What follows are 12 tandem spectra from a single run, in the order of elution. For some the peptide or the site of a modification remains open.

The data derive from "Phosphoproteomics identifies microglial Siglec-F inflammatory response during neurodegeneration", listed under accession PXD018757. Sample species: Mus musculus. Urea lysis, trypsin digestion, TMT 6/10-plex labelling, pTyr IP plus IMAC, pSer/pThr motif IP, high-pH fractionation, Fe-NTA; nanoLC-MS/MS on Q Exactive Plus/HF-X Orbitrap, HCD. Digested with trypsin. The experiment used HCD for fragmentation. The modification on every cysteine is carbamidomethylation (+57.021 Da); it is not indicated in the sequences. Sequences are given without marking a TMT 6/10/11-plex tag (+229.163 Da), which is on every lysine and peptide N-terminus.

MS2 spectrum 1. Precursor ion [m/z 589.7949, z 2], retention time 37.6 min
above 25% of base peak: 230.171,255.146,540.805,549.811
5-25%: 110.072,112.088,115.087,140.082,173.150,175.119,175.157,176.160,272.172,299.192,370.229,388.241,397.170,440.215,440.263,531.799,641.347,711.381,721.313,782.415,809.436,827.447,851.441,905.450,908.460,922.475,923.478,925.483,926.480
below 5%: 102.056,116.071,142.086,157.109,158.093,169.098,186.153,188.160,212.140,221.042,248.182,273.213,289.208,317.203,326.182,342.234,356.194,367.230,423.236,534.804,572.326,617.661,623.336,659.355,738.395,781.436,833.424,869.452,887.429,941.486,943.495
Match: S(ph)APSSPAPR
P(correct): 99%
Other possibilities: none found
Modifications: phosphorylation on S1
Monoisotopic mass: 1177.5695 Da
Intensity explained: 41%
Assignments: y_1 = 175.119; y_2 = 272.172; y_4 = 440.263; y_7 = 711.381; y_7^2 = 356.194; y_8 = 782.415; b_1 = 397.170; y_1-H2O = 157.109; y_1-NH3 = 158.093; y_2-NH3 = 255.146; y_3-NH3 = 326.182; y_4-NH3 = 423.236; b_2-H3PO4 = 370.229; b_5-H3PO4 = 641.347; b_5-H2O = 721.313; b_6-H3PO4 = 738.395; b_7-H3PO4 = 809.436; a_2 = 440.215; parent-H3PO4^2 = 540.805; immonium R-NH3 = 112.088; intact tag = 230.171

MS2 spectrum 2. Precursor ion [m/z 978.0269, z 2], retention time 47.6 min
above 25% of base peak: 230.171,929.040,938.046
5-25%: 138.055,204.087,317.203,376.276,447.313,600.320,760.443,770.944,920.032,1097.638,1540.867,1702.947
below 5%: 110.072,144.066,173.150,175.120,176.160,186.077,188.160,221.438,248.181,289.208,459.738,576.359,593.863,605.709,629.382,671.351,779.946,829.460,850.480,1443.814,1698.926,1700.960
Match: SPGEAKS(ph)PSEAK
P(correct): 99%
Other possibilities: none found
Modifications: phosphorylation on S7
Monoisotopic mass: 1954.0381 Da
Intensity explained: 71%
Assignments: y_1 = 376.276; y_2 = 447.313; y_3 = 576.359; y_5 = 760.443; b_1 = 317.203; b_4 = 600.320; b_5 = 671.351; y_6-H3PO4 = 829.460; y_7-H3PO4^2 = 593.863; y_8-H3PO4^2 = 629.382; y_10-H3PO4 = 1443.814; y_11-H3PO4 = 1540.867; y_11-H3PO4^2 = 770.944; b_7-H3PO4 = 1097.638; a_1 = 289.208; parent-H3PO4^2 = 929.040; intact tag = 230.171

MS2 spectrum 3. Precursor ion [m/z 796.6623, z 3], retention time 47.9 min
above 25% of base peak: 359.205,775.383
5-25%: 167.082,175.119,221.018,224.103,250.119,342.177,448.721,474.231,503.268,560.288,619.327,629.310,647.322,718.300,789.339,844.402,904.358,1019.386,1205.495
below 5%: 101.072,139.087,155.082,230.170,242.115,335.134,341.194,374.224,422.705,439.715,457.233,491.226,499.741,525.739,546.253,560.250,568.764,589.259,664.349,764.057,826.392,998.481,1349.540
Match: GSEGSQS(ph)PGSSVDDAEDDPSR
P(correct): 99%
Other possibilities: none found
Modifications: phosphorylation on S7
Monoisotopic mass: 2386.9601 Da
Intensity explained: 81%
Assignments: y_1 = 175.119; y_3 = 359.205; y_4 = 474.231; y_5 = 589.259; y_6 = 718.300; y_7 = 789.339; y_8 = 904.358; y_9 = 1019.386; y_11 = 1205.495; y_13 = 1349.540; b_2 = 374.224; b_3 = 503.268; b_4 = 560.288; b_5 = 647.322; b_6 = 775.383; y_3-H2O = 341.194; y_3-NH3 = 342.177; b_5-H2O = 629.310; b_7-H3PO4 = 844.402; b_9-H3PO4 = 998.481; a_5 = 619.327; int. PG = 155.082; int. PGS-H2O = 224.103; int. PGS = 242.115; immonium Q = 101.072; intact tag = 230.170

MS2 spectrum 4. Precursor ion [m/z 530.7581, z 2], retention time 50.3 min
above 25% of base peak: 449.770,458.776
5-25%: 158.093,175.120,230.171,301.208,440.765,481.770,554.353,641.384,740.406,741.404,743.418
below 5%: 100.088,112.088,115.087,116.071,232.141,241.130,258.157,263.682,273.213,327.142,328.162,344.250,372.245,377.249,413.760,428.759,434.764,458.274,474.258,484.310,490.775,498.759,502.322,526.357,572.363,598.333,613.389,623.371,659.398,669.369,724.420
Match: AASLS(ph)M(ox)R
P(correct): 65%
Other possibilities: AAS(ph)LSM(ox)R [35%]
These differ only in where the modification sits.
Assignments for the first candidate: y_1 = 175.120; b_1 = 301.208; b_2 = 372.245; b_4 = 572.363; y_1-NH3 = 158.093; y_2-CH4SO = 258.157; b_4-H2O = 554.353; b_5-H3PO4 = 641.384; a_1 = 273.213; a_2 = 344.250; parent-H3PO4^2 = 481.770; parent-CH4SO^2 = 498.759; immonium R-NH3 = 112.088; intact tag = 230.171

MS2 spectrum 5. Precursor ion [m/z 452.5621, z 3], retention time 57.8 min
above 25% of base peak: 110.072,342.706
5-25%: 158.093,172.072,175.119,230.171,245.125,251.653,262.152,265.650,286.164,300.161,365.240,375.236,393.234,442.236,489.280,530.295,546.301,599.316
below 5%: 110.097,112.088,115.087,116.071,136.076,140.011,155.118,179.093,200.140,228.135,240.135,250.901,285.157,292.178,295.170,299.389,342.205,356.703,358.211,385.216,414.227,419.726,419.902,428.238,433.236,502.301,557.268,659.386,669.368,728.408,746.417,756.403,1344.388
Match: YHS(ph)LGNISR
P(correct): 99%
Other possibilities: none found
Modifications: phosphorylation on S3
Monoisotopic mass: 1354.6598 Da
Intensity explained: 58%
Assignments: y_1 = 175.119; y_2 = 262.152; y_3 = 375.236; y_4 = 489.280; y_5 = 546.301; y_6 = 659.386; b_1 = 393.234; b_2 = 530.295; b_2^2 = 265.650; y_1-NH3 = 158.093; y_2-NH3 = 245.125; y_3-NH3 = 358.211; y_7-H3PO4 = 728.408; y_8-H3PO4^2 = 433.236; b_3-H3PO4 = 599.316; b_3-H3PO4^2 = 300.161; b_4-H3PO4^2 = 356.703; b_5-H3PO4^2 = 385.216; b_6-H3PO4^2 = 442.236; a_1 = 365.240; a_2 = 502.301; parent-H3PO4^3 = 419.902; int. GN = 172.072; int. NI-CO = 200.140; int. NI = 228.135; int. LGN = 285.157; immonium H = 110.072; immonium R-NH3 = 112.088; immonium Y = 136.076; intact tag = 230.171

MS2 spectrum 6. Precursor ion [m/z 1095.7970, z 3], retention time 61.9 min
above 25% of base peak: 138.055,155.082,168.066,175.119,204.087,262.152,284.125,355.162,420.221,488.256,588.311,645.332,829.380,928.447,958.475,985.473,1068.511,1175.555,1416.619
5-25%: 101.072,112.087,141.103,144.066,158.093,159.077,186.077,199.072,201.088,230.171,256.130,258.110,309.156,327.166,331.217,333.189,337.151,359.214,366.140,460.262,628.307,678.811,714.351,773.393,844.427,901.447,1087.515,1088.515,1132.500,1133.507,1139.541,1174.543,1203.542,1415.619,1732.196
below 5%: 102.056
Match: EEPEDVGM(ox)APGEASQGS(ph)DSEGGAQGPASASR
P(correct): 75%
Other possibilities: EEPEDVGM(ox)APGEAS(ph)QGSDSEGGAQGPASASR [20%]
These differ only in where the modification sits.
Assignments for the first candidate: y_1 = 175.119; y_2 = 262.152; y_3 = 333.189; y_4 = 420.221; y_6 = 588.311; y_7 = 645.332; y_8 = 773.393; y_9 = 844.427; y_10 = 901.447; y_11 = 958.475; y_12 = 1087.515; y_13 = 1174.543; b_1 = 359.214; b_2 = 488.256; b_4 = 714.351; b_5 = 829.380; b_6 = 928.447; b_7 = 985.473; b_8 = 1132.500; b_9 = 1203.542; y_1-NH3 = 158.093; y_7-NH3 = 628.307; y_16-H3PO4 = 1415.619; b_8-CH4SO = 1068.511; b_9-CH4SO = 1139.541; a_1 = 331.217; a_2 = 460.262; a_9 = 1175.555; int. PG = 155.082; int. AS = 159.077; int. EA = 201.088; int. PAS = 256.130; int. GEA = 258.110; int. PGE = 284.125; int. PASA = 327.166; int. APGE = 355.162; immonium Q = 101.072; immonium E = 102.056; immonium R-NH3 = 112.087; intact tag = 230.171; y_12 iso1 = 1088.515; b_8 iso1 = 1133.507

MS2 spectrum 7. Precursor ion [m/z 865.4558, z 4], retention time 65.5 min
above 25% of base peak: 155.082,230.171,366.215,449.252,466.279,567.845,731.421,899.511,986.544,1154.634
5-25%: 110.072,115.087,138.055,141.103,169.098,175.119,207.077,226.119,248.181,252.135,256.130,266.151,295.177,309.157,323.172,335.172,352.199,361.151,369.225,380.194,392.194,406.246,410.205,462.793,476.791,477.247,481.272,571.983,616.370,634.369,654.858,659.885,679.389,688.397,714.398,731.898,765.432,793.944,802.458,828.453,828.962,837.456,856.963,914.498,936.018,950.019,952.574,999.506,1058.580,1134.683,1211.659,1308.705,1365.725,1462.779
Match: GGHNKIS(ph)PSGPGGSGPAPGPGPASPAPPAPPPR
P(correct): 99%
Other possibilities: none found
Modifications: phosphorylation on S7
Monoisotopic mass: 3457.7662 Da
Intensity explained: 83%
Assignments: y_1 = 175.119; y_3 = 369.225; y_4 = 466.279; y_6 = 634.369; y_7 = 731.421; y_7^2 = 366.215; y_8 = 802.458; y_9 = 899.511; y_10 = 986.544; y_12 = 1154.634; y_13 = 1211.659; y_14 = 1308.705; y_14^2 = 654.858; y_15 = 1365.725; y_16 = 1462.779; y_16^2 = 731.898; b_3 = 481.272; b_5 = 952.574; b_5^2 = 476.791; y_3-NH3 = 352.199; y_4-NH3 = 449.252; y_7-NH3 = 714.398; b_7-H3PO4 = 1134.683; b_7-H3PO4^2 = 567.845; b_8-H3PO4^2 = 616.370; b_9-H3PO4^2 = 659.885; b_10-H3PO4^2 = 688.397; b_12-H3PO4^2 = 765.432; b_13-H3PO4^2 = 793.944; b_14-H3PO4^2 = 837.456; b_16-H3PO4^2 = 914.498; b_17-H3PO4^2 = 950.019; int. PA-CO = 141.103; int. GP = 155.082; int. PA = 169.098; int. GPA = 226.119; int. PGP = 252.135; int. PAS = 256.130; int. PAP = 266.151; int. PGPG = 309.157; int. GPAP = 323.172; int. PGPAS = 410.205; int. PAPGPG = 477.247; immonium H = 110.072; intact tag = 230.171

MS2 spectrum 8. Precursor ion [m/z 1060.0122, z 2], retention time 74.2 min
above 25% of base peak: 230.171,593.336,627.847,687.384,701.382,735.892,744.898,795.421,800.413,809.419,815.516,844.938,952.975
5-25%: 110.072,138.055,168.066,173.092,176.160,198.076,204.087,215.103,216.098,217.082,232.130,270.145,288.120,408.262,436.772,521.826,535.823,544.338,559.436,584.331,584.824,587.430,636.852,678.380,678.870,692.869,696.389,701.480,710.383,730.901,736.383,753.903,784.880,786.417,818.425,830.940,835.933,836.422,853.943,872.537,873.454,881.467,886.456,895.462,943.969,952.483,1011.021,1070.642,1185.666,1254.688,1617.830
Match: KNNGPTDSFSEAT(ph)NV
P(correct): 55%
Other possibilities: KNNGPTDSFS(ph)EATNV [25%]; KNNGPTDS(ph)FSEATNV [20%]
These differ only in where the modification sits.
Assignments for the first candidate: y_2 = 232.130; b_1 = 587.430; b_3 = 815.516; b_4 = 872.537; b_6 = 1070.642; b_7 = 1185.666; b_7^2 = 593.336; b_8^2 = 636.852; b_9^2 = 710.383; b_10^2 = 753.903; b_11^2 = 818.425; b_12^2 = 853.943; y_2-NH3 = 215.103; b_7-H2O^2 = 584.331; b_7-NH3^2 = 584.824; b_8-H2O = 1254.688; b_8-H2O^2 = 627.847; b_9-H2O^2 = 701.382; b_10-H2O^2 = 744.898; b_11-H2O = 1617.830; b_11-H2O^2 = 809.419; b_12-H2O^2 = 844.938; b_13-H3PO4^2 = 895.462; b_14-H3PO4^2 = 952.483; a_1 = 559.436; parent-H3PO4^2 = 1011.021; int. TD = 217.082; int. SEA = 288.120; intact tag = 230.171

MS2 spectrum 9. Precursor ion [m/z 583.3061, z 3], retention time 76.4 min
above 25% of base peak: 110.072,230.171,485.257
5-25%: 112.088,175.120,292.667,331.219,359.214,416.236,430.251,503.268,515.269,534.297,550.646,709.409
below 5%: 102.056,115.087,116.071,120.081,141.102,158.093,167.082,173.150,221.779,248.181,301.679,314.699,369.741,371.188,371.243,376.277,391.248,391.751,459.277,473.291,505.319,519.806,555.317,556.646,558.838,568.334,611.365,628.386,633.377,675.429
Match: SES(ph)PPAELPSLRR
P(correct): 85%
Other possibilities: S(ph)ESPPAELPSLRR [10%]
These differ only in where the modification sits.
Modifications: phosphorylation on S3
Monoisotopic mass: 1746.8869 Da
Intensity explained: 28%
Assignments for the first candidate: y_1 = 175.120; y_2 = 331.219; y_5 = 628.386; y_5^2 = 314.699; y_6^2 = 371.243; y_9^2 = 519.806; y_10^2 = 568.334; y_1-NH3 = 158.093; y_5-NH3 = 611.365; b_3-H3PO4 = 515.269; parent-H3PO4^3 = 550.646; immonium E = 102.056; immonium R-NH3 = 112.088; intact tag = 230.171

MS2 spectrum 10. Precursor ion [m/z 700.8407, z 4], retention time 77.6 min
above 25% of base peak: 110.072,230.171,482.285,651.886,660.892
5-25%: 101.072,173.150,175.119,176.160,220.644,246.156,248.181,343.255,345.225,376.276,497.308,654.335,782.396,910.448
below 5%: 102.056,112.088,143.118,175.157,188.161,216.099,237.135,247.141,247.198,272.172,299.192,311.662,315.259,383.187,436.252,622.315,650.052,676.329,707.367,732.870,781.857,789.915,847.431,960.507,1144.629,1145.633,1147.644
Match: S(ph)HGELSEERDILSQQQGDHVAR
P(correct): 99%
Other possibilities: none found
Modifications: phosphorylation on S1
Monoisotopic mass: 2799.3140 Da
Intensity explained: 46%
Assignments: y_1 = 175.119; y_2 = 246.156; y_3 = 345.225; y_4 = 482.285; y_6 = 654.335; y_7 = 782.396; y_8 = 910.448; b_11^2 = 781.857; y_7-NH3^2 = 383.187; b_2-H3PO4 = 436.252; b_3-H3PO4^2 = 247.141; b_4-H3PO4 = 622.315; b_4-H3PO4^2 = 311.662; b_11-H3PO4^2 = 732.870; immonium Q = 101.072; immonium E = 102.056; immonium H = 110.072; immonium R-NH3 = 112.088; intact tag = 230.171

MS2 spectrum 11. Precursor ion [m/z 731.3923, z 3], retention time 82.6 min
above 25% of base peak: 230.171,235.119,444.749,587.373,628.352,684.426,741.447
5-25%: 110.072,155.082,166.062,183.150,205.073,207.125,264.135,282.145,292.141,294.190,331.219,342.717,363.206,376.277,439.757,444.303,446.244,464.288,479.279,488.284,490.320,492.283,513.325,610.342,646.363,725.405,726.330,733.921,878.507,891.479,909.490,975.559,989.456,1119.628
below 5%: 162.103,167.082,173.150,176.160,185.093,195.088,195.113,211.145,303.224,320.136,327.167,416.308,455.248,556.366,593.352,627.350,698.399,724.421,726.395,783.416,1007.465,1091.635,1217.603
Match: TLS(ph)DPPSPLPHGPPNK
P(correct): 99%
Other possibilities: none found
Modifications: phosphorylation on S3
Monoisotopic mass: 2191.1444 Da
Intensity explained: 81%
Assignments: y_1 = 376.277; y_2 = 490.320; y_3 = 587.373; y_3^2 = 294.190; y_4 = 684.426; y_4^2 = 342.717; y_5 = 741.447; y_6 = 878.507; y_6^2 = 439.757; y_7 = 975.559; y_7^2 = 488.284; y_9^2 = 593.352; y_12^2 = 733.921; b_1 = 331.219; b_2 = 444.303; b_4 = 726.330; b_7 = 1007.465; b_9 = 1217.603; y_5-NH3 = 724.421; b_3-H3PO4 = 513.325; b_4-H3PO4 = 628.352; b_5-H3PO4 = 725.405; b_7-H3PO4 = 909.490; b_7-H2O = 989.456; b_9-H3PO4 = 1119.628; a_1 = 303.224; a_2 = 416.308; int. GP = 155.082; int. PS-H2O = 167.082; int. PL-CO = 183.150; int. PS = 185.093; int. HG = 195.088; int. PP = 195.113; int. PH-CO = 207.125; int. PL = 211.145; int. PH = 235.119; int. PPS-H2O = 264.135; int. PPS = 282.145; int. PHG = 292.141; int. PPSPL = 492.283; immonium H = 110.072; intact tag = 230.171

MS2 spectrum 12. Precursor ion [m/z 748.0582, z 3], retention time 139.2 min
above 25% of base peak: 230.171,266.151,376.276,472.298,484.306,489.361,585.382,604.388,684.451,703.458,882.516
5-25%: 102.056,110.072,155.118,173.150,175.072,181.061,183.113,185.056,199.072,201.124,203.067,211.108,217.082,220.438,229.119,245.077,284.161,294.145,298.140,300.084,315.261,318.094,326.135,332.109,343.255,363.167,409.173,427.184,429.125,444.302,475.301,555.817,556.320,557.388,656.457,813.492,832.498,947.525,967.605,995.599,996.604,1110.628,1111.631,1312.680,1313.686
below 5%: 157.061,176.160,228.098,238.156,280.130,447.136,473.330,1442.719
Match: LELVES(ph)LDSDEVDLK
P(correct): 98%
Other possibilities: none found
Modifications: phosphorylation on S6
Monoisotopic mass: 2241.1435 Da
Intensity explained: 76%
Assignments: y_1 = 376.276; y_2 = 489.361; y_3 = 604.388; y_4 = 703.458; y_5 = 832.498; y_6 = 947.525; b_1 = 343.255; b_2 = 472.298; b_3 = 585.382; b_4 = 684.451; b_5 = 813.492; b_6-H3PO4 = 882.516; b_7-H3PO4 = 995.599; b_8-H3PO4 = 1110.628; b_10-H3PO4 = 1312.680; a_1 = 315.261; a_2 = 444.302; a_3 = 557.388; a_4 = 656.457; int. DS-CO = 175.072; int. DS-H2O = 185.056; int. VE-CO = 201.124; int. DS = 203.067; int. VE-H2O = 211.108; int. DE-CO = 217.082; int. VE = 229.119; int. DE = 245.077; int. DSD-H2O = 300.084; int. DSD = 318.094; int. SDE = 332.109; int. DSDE = 447.136; immonium E = 102.056; intact tag = 230.171; b_8-H3PO4 iso1 = 1111.631; b_10-H3PO4 iso1 = 1313.686